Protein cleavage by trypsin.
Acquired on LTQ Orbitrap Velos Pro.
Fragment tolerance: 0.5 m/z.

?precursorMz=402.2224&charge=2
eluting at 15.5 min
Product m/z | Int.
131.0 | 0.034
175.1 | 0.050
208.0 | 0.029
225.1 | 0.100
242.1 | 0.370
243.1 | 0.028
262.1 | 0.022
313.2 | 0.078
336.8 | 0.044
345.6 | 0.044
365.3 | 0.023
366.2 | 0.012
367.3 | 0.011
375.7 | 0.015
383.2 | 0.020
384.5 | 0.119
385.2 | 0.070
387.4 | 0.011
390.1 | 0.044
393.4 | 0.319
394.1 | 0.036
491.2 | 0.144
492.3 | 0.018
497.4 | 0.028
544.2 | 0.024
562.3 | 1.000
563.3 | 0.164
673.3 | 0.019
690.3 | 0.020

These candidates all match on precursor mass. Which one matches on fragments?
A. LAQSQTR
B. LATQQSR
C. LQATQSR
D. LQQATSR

LQATQSR, labeled C. Ion types: b and y; matched: 5 for A, 5 for B, 9 for C and 6 for D.

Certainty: 0.99
Interpreted peaks: y1 = 175.1, b2-17 = 225.1, b2 = 242.1, y2 = 262.1, b3 = 313.2, y6(2+) = 345.6, y3 = 390.1, precursor-18(2+) = 393.4, y4 = 491.2, y4 isotope = 492.3, y5-18 = 544.2, y5 = 562.3, y5 isotope = 563.3, y6-17 = 673.3, y6 = 690.3